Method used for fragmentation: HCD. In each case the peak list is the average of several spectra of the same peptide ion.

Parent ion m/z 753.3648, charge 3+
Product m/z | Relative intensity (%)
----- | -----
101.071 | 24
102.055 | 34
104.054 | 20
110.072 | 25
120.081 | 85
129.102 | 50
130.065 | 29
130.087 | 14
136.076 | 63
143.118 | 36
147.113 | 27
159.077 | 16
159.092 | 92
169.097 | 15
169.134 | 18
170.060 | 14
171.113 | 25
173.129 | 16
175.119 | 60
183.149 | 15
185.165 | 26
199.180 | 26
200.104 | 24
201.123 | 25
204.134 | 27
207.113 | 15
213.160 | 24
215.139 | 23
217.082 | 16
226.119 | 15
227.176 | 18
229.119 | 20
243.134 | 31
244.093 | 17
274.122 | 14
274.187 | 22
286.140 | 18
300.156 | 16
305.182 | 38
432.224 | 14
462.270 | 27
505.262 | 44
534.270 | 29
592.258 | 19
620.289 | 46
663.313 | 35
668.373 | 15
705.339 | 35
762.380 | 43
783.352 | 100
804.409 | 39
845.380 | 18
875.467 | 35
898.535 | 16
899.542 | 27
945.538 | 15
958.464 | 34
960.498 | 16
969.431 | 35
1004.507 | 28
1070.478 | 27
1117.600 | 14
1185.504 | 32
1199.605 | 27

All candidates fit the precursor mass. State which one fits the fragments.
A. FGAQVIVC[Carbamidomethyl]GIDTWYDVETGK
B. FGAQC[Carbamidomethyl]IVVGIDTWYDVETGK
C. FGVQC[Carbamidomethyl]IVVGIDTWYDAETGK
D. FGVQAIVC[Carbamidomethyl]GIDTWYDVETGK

Answer: C
Totals of matched b and y ions: 4 for A, 4 for B, 14 for C and 5 for D.

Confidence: very strong, 99%
Ion assignments: y7 = 783.352, imm. W = 159.092, imm. F = 120.081, imm. Y = 136.076, y1-H2O = 129.102, y6 = 620.289, y5 = 505.262, b7 = 804.409, y3 = 305.182, internal GI-CO = 143.118, b6 = 705.339, y8 = 969.431, imm. E = 102.055, y10 = 1185.504, y9 = 1070.478, y1 = 147.113, y2 = 204.134, internal IV-CO = 185.165, internal ID-CO = 201.123, internal GI = 171.113, internal IV = 213.160, imm. Q = 101.071, internal ID = 229.119, b5 = 592.258, internal GID = 286.140, internal TG = 159.077, internal DT = 217.082, b9 = 960.498, b4 = 432.224, y1-NH3 = 130.087, internal C[Carbamidomethyl]I = 274.122